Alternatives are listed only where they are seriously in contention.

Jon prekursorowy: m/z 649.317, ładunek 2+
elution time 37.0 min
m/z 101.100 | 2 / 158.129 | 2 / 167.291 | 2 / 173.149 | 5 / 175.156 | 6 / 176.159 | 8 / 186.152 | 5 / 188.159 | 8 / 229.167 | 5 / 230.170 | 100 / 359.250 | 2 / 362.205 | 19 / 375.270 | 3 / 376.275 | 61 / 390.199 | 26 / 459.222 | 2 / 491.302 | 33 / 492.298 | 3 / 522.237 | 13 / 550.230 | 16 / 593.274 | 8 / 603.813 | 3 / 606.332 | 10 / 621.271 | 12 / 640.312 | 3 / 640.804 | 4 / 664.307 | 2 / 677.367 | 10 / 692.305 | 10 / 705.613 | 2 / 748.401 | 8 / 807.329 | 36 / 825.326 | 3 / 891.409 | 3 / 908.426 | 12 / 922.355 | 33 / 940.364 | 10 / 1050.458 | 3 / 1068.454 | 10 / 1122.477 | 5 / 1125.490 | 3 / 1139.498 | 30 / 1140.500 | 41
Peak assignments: 376.275 y1; 491.302 y2; 606.332 y3; 677.367 y4; 748.401 y5; 908.426 y6; 390.199 b1; 550.230 b2; 621.271 b3; 692.305 b4; 807.329 b5; 922.355 b6; 359.250 y1-NH3; 891.409 y6-NH3; 362.205 a1; 522.237 a2; 593.274 a3; 664.307 a4; 640.312 precursor-H2O 2+; 640.804 precursor-NH3 2+; 230.170 cleaved tag
Top hit: (tmt)-C(cam)C(cam)AADDK(tmt) (0.99)
PTMs: a TMT 6/10/11-plex tag on the N-terminus, carbamidomethylation on C1, carbamidomethylation on C2 and a TMT 6/10/11-plex tag on K7 | Calculated monoisotopic mass: 1296.6208 Da | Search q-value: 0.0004 | Protein match: Albumin (ALB, P02769) | Position in protein: 581-587 | Measured neutral mass: 1296.619 Da

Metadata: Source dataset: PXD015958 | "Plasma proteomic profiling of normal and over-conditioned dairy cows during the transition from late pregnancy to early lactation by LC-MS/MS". Organism: Bos taurus. The study asks how the plasma proteome of dairy cows changes during the transition from late pregnancy to early lactation, and whether it differs between over-conditioned (high body condition score) and normal cows. Plasma from 5 cows per group at days -49, +7 and +21 relative to calving was measured by TMT 10plex quantitative proteomics, with a pooled internal standard in each plex. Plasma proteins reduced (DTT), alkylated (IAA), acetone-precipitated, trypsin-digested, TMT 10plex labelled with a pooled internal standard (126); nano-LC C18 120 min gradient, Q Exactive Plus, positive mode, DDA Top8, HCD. Recorded for this sample: strain: Holstein; material: blood plasma. Proteins were subjected to digestion with trypsin. Instrument: Q Exactive Plus.